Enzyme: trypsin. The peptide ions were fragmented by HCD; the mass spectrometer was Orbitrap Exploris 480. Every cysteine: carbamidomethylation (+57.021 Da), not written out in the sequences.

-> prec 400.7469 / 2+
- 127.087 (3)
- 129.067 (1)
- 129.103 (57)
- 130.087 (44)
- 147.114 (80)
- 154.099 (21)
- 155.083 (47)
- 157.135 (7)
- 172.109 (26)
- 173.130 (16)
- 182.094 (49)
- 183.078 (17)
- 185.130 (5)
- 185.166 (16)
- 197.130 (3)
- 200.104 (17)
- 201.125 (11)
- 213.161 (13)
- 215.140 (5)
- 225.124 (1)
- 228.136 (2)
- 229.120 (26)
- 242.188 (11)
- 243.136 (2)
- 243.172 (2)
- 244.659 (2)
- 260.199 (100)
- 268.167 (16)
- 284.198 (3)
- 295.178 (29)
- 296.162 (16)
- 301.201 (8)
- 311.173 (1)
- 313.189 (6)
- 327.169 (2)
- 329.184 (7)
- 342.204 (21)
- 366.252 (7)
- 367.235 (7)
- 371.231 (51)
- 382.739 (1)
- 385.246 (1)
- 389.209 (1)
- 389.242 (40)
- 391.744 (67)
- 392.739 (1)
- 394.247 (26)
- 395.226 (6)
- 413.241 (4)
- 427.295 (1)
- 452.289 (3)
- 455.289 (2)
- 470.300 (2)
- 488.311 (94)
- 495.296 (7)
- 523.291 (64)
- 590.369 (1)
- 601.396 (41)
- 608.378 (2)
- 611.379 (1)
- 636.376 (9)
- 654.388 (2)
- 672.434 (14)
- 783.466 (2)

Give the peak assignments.
147.11: y1 +K | 260.20: y2 +L | 389.24: y3 +E | 488.31: y4 +V | 244.66: y4²⁺ | 601.40: y5 +I | 301.20: y5²⁺ | 672.43: y6 +A | 200.10: b2 +QA | 313.19: b3 +I | 654.39: b6 +VEL | 129.10: y1-H2O | 130.09: y1-NH3 | 242.19: y2-H2O | 243.17: y2-NH3 | 371.23: y3-H2O | 470.30: y4-H2O | 182.09: b2-H2O | 183.08: b2-NH3 | 295.18: b3-H2O | 296.16: b3-NH3 | 394.25: b4-H2O | 523.29: b5-H2O | 636.38: b6-H2O | 172.11: a2 | 391.74: precursor-H2O²⁺ | 157.14: int(AI-CO) | 185.13: int(AI) | 185.17: int(IV-CO) | 201.13: int(VE-CO) | 213.16: int(IV) | 215.14: int(EL-CO) | 225.12: int(EL-H2O) | 229.12: int(VE) | 243.14: int(EL) | 284.20: int(AIV) | 342.20: int(IVE) | 413.24: int(AIVE) | 455.29: int(IVEL)

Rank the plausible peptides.
QAIVELK, probability 99%

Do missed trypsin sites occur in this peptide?
There are none.

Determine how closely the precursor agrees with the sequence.
Calculated m/z: 400.7475; error: -1.4 ppm.

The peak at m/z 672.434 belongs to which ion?
m/z 672.434: y6, the last 6 residues (AIVELK), charge 1+.

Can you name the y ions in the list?
y1, y2, y3, y4, y5 and y6.